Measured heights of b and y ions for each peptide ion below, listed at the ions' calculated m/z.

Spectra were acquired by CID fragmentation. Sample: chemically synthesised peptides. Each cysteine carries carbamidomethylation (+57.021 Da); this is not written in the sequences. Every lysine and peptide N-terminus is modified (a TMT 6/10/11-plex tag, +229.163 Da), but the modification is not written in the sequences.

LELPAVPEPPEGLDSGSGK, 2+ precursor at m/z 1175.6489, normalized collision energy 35
343.254, 2.0 <b1>; 472.297, 22.0 <b2>; 577.351, 1.0 <y4>;
585.381, 31.0 <b3>; 636.835, 5.0 <y11++>; 664.383, 20.0 <y5>;
682.434, 4.0 <b4>; 749.883, 2.0 <y13++>; 753.471, 30.0 <b5>;
779.410, 3.0 <y6>; 852.539, 67.0 <b6>; 883.462, 1.0 <y16++>;
949.592, 9.0 <b7>; 1078.635, 28.0 <b8>; 1272.740, 54.0 <b10>;
1401.783, 5.0 <b11>; 1498.759, 100.0 <y13>; 1571.888, 2.0 <b13>;
1597.827, 7.0 <y14>; 1668.864, 2.0 <y15>; 1686.915, 10.0 <b14>;
1765.917, 29.0 <y16>; 1879.001, 4.0 <y17>

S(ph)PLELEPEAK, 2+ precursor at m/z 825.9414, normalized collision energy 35
376.276, 41.0 <y1>; 397.169, 41.0 <b1>; 447.313, 23.0 <y2>;
458.271, 2.0 <y6++>; 576.355, 4.0 <y3>; 579.334, 9.0 <y8++>;
607.305, 9.0 <b3>; 627.861, 3.0 <y9++>; 673.408, 100.0 <y4>;
736.348, 39.0 <b4>; 802.451, 34.0 <y5>; 849.432, 19.0 <b5>;
915.535, 43.0 <y6>; 978.475, 46.0 <b6>; 1044.578, 12.0 <y7>;
1204.570, 9.0 <b8>; 1254.714, 98.0 <y9>; 1275.607, 8.0 <b9>

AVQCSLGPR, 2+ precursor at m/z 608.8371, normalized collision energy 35
175.119, 9.4 <y1>; 221.642, 2.4 <y4++>; 265.158, 5.9 <y5++>;
272.172, 11.8 <y2>; 301.207, 64.7 <b1>; 329.193, 18.8 <y3>;
345.174, 3.5 <y6++>; 400.276, 56.5 <b2>; 409.203, 3.5 <y7++>;
442.277, 21.2 <y4>; 458.737, 4.7 <y8++>; 528.334, 50.6 <b3>;
529.309, 37.6 <y5>; 688.365, 30.6 <b4>; 689.340, 58.8 <y6>;
775.397, 67.0 <b5>; 817.398, 82.4 <y7>; 888.481, 97.7 <b6>;
916.467, 92.9 <y8>; 945.503, 100.0 <b7>; 1042.555, 25.9 <b8>

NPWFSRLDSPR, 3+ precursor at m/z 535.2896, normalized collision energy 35
175.119, 6.0 <y1>; 272.172, 2.0 <y2>; 344.213, 15.0 <b1>;
359.204, 49.0 <y3>; 415.728, 1.0 <y7++>; 441.266, 2.0 <b2>;
474.231, 5.0 <y4>; 509.277, 11.0 <b6++>; 565.819, 2.0 <b7++>;
587.315, 13.0 <y5>; 623.333, 100.0 <b8++>; 627.345, 10.0 <b3>;
630.828, 16.0 <y10++>; 666.849, 19.0 <b9++>; 715.375, 8.0 <b10++>;
774.414, 5.0 <b4>; 861.446, 1.0 <b5>

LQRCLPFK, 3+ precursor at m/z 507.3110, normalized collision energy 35
188.642, 1.3 <y1++>; 310.702, 19.7 <y3++>; 314.211, 31.6 <b3++>;
343.254, 9.2 <b1>; 376.276, 27.6 <y1>; 394.226, 34.2 <b4++>;
450.768, 27.6 <b5++>; 471.313, 13.2 <b2>; 499.294, 3.9 <b6++>;
523.344, 21.1 <y2>; 525.310, 3.9 <y6++>; 572.829, 9.2 <b7++>;
589.339, 14.5 <y7++>; 620.397, 100.0 <y3>; 627.414, 3.9 <b3>;
733.481, 13.2 <y4>; 893.512, 6.6 <y5>; 900.529, 5.3 <b5>

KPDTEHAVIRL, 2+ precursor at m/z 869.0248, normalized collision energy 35
288.203, 1.3 <y2>; 401.287, 2.7 <y3>; 500.355, 2.7 <y4>;
515.303, 1.3 <b5++>; 571.393, 4.0 <y5>; 583.832, 12.0 <b6++>;
587.428, 65.3 <b1>; 619.351, 25.3 <b7++>; 668.885, 26.7 <b8++>;
708.452, 46.7 <y6>; 725.427, 10.7 <b9++>; 799.508, 97.3 <b3>;
803.477, 28.0 <b10++>; 837.494, 10.7 <y7>; 900.555, 2.7 <b4>;
938.542, 100.0 <y8>; 1029.598, 26.7 <b5>; 1053.569, 2.7 <y9>;
1150.621, 86.7 <y10>; 1166.657, 2.7 <b6>; 1237.694, 4.0 <b7>;
1336.763, 4.0 <b8>; 1449.847, 5.3 <b9>

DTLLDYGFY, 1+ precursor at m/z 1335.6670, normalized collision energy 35
446.245, 8.0 <b2>; 559.329, 15.9 <b3>; 672.413, 18.2 <b4>;
787.440, 100.0 <b5>; 950.503, 23.9 <b6>; 1007.525, 22.7 <b7>;
1154.593, 33.0 <b8>

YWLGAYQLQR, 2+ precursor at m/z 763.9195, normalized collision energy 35
303.178, 2.0 <y2>; 393.234, 51.0 <b1>; 416.262, 4.0 <y3>;
544.320, 6.0 <y4>; 579.313, 60.0 <b2>; 692.397, 45.0 <b3>;
707.383, 17.0 <y5>; 749.418, 21.0 <b4>; 778.421, 11.0 <y6>;
820.456, 60.0 <b5>; 835.442, 100.0 <y7>; 948.526, 67.0 <y8>;
983.519, 27.0 <b6>; 1111.577, 36.0 <b7>; 1134.605, 93.0 <y9>;
1224.661, 18.0 <b8>; 1352.720, 16.0 <b9>

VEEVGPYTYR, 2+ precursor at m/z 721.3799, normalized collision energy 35
329.239, 28.0 <b1>; 338.182, 7.0 <y2>; 378.687, 1.0 <y6++>;
439.230, 6.0 <y3>; 458.281, 49.0 <b2>; 557.264, 1.0 <y9++>;
587.324, 78.0 <b3>; 602.293, 5.0 <y4>; 686.392, 65.0 <b4>;
699.346, 100.0 <y5>; 743.414, 45.0 <b5>; 756.367, 57.0 <y6>;
840.466, 3.0 <b6>; 855.436, 63.0 <y7>; 984.479, 56.0 <y8>;
1003.530, 31.0 <b7>; 1104.578, 23.0 <b8>; 1113.521, 73.0 <y9>;
1267.641, 23.0 <b9>

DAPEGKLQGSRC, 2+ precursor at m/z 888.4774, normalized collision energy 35
345.197, 11.0 <b1>; 416.234, 5.0 <b2>; 479.203, 3.0 <y4>;
513.287, 1.0 <b3>; 567.816, 10.0 <y8++>; 607.262, 1.0 <y5>;
632.337, 3.0 <y9++>; 642.330, 9.0 <b4>; 649.379, 2.0 <b8++>;
677.890, 2.0 <b9++>; 680.864, 11.0 <y10++>; 699.351, 2.0 <b5>;
716.382, 100.0 <y11++>; 720.346, 4.0 <y6>; 721.406, 2.0 <b10++>;
799.457, 20.0 <b11++>; 1056.609, 3.0 <b6>; 1077.604, 1.0 <y7>;
1134.625, 15.0 <y8>; 1169.693, 2.0 <b7>; 1263.668, 1.0 <y9>;
1297.752, 2.0 <b8>; 1354.773, 1.0 <b9>; 1360.720, 11.0 <y10>;
1431.758, 14.0 <y11>

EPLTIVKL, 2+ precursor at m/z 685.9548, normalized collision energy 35
359.213, 51.0 <b1>; 456.266, 4.0 <b2>; 458.326, 2.0 <y6++>;
489.360, 16.0 <y2>; 506.852, 5.0 <y7++>; 569.350, 9.0 <b3>;
588.428, 18.0 <y3>; 620.407, 54.0 <b7++>; 670.397, 11.0 <b4>;
701.512, 10.0 <y4>; 783.481, 10.0 <b5>; 802.560, 14.0 <y5>;
882.550, 13.0 <b6>; 915.644, 2.0 <y6>; 1012.697, 100.0 <y7>